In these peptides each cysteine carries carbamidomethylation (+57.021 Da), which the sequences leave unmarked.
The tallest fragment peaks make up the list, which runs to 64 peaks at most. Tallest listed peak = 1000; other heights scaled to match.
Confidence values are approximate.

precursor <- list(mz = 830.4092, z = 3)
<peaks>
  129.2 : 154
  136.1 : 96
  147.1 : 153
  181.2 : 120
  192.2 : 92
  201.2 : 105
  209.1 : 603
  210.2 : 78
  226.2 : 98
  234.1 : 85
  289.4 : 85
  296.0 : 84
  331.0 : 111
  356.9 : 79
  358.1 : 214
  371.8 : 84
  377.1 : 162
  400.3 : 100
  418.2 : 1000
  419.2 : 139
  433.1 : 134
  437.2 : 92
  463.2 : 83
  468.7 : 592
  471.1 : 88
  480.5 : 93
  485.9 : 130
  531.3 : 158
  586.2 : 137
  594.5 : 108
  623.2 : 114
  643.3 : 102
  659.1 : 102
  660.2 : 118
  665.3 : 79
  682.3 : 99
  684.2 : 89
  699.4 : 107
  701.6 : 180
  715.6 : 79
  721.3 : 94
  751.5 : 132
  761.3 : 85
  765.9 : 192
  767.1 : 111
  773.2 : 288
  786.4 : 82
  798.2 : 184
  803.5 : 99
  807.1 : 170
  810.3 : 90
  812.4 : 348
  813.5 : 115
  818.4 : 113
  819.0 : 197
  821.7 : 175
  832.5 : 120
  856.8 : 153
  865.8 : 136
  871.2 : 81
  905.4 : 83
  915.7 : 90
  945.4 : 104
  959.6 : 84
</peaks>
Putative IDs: {"AHSVNNHAKPMEIDGEVEIPSSK": 0.99}
Molecular formula: C105H169N31O37S
Monoisotopic mass: 2488.2016 Da
Precursor neutral mass: 2488.206 Da
Residues whose order the peaks leave open: A1-H2, V4-K9, P10-M11, G15-V17, P20-S21
Fragment assignments:
- y1, 147.1
- y2, 234.1
- y4, 418.2
- y5, 531.3
- y6, 660.2
- y9, 945.4
- y14²⁺, 765.9
- b2, 209.1
- b3, 296.0
- b9, 959.6
- b11²⁺, 594.5
- b12²⁺, 659.1
- b13²⁺, 715.6
- b14²⁺, 773.2
- b17²⁺, 915.7
- a2, 181.2
- b6 or y17³⁺, 623.2
- y16²⁺ or b16²⁺, 865.8
- y4 13C, 419.2

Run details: Digest: trypsin. Fragmentation mode: HCD. Fragment m/z values are accurate only to about 0.5.